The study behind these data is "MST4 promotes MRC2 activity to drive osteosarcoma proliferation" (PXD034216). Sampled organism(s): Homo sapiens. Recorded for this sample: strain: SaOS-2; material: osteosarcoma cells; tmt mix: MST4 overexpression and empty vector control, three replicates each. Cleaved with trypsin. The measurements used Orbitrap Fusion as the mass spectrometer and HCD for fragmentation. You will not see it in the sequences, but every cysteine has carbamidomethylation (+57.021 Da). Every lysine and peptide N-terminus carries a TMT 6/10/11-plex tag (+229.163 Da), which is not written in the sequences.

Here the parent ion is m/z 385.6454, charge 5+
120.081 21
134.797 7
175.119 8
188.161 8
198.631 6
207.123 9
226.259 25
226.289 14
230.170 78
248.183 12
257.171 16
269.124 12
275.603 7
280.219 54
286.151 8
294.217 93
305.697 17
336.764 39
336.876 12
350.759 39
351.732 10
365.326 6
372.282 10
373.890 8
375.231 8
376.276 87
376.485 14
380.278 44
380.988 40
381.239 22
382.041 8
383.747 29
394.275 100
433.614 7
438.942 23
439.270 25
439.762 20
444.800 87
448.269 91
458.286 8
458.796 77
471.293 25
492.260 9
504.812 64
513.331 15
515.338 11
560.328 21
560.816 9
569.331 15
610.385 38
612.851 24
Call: KLSELERPHK [near certain, 99%]
Mods: only the fixed ones | Formula: C78[13C]12H153N20[15N]3O22 | Calculated mass: 1923.1874 Da | Mass error: +1.7 ppm | Share of listed intensity explained: 63% | Backbone bonds with an ion: 9 of 9 | Measured neutral mass: 1923.191 Da | Order taken from the database: none
Annotation: y1 376.276, y2 513.331, y2(2+) 257.171, y3 610.385, y3(2+) 305.697, y4(2+) 383.747, y5(2+) 448.269, y6(2+) 504.812, y6(3+) 336.876, y7(2+) 569.331, y8(2+) 612.851, b1(2+) 294.217, b2(2+) 350.759, b3(2+) 394.275, b4(2+) 458.796, b5(2+) 515.338, b7(3+) 438.942, b8(3+) 471.293, y4-17(2+) 375.231, y7-18(2+) 560.328, y7-17(2+) 560.816, parent-18(5+) 382.041, ER internal 286.151, cleaved tag 230.170